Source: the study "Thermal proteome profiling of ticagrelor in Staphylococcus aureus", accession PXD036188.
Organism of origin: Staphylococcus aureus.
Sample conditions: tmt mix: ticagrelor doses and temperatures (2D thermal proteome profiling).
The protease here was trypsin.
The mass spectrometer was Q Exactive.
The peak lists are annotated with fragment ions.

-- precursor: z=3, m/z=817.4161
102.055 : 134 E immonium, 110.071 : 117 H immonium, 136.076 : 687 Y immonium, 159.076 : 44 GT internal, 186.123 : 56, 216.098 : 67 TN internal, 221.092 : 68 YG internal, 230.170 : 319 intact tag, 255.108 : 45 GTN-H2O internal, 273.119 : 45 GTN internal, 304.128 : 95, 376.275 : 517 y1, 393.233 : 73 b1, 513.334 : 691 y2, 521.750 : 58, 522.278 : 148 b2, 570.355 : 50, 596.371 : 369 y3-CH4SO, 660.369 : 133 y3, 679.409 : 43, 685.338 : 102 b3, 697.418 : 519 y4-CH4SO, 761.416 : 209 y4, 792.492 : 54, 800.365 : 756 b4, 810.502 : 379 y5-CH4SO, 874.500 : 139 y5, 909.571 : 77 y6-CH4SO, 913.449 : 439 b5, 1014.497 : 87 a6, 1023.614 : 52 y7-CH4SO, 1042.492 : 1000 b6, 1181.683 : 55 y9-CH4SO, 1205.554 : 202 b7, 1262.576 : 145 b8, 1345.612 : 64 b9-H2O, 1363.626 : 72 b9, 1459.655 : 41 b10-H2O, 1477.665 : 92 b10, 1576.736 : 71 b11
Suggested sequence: [+229.1629]-YEYDLEYGTNVLTM[+15.9949]HK[+229.1629], 99%
Monoisotopic mass: 2449.2241 Da
Share of listed intensity explained: 96%
Bonds covered: 15 of 15